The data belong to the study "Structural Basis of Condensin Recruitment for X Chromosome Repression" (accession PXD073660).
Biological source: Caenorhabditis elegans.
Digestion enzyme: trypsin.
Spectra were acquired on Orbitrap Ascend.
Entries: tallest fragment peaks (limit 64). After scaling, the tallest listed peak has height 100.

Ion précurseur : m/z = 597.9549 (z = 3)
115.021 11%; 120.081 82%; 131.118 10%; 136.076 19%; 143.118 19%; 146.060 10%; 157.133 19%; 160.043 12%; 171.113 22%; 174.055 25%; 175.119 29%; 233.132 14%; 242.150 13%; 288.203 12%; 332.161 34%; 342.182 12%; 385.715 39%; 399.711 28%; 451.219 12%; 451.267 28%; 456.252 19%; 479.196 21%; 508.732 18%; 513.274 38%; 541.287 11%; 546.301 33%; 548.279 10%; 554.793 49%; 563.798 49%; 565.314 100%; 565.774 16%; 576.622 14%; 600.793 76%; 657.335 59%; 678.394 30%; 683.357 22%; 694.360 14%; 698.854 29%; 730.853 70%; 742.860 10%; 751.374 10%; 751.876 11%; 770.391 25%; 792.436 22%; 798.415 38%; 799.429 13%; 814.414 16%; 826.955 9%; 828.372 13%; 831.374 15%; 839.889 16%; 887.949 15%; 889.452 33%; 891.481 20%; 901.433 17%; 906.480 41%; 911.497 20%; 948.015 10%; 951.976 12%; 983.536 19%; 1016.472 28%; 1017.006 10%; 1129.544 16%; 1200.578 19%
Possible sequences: {"LW[Dioxidation]M[Oxidation]IALDMSHGINSR": "90%"}
Mods: dioxidation on W2 and oxidation on M3
Elemental formula: C76H122N22O24S2
Calculated monoisotopic mass: 1790.8444 Da
Mass error: -0.8 ppm
Bonds covered: 11 of 14
From protein: Condensin complex subunit 1 (dpy-28, Q9U2M1)
Protein positions: 837-851
Protein's organism: Caenorhabditis elegans
Residues the ladder does not order: G11-S14
Assignments: 175.119 is y1 | 332.161 is b2 | 342.182 is y6++ | 451.219 is y8++ | 479.196 is b3 | 508.732 is y9++ | 546.301 is y5 | 576.622 is precursor-CH4SO+++ | 600.793 is y11++ | 657.335 is y12++ | 683.357 is y6 | 698.854 is y13-CH4SO++ | 730.853 is y13++ | 770.391 is y7 | 831.374 is y14-NH3++ | 839.889 is y14++ | 901.433 is y8 | 1129.544 is y10 | 1200.578 is y11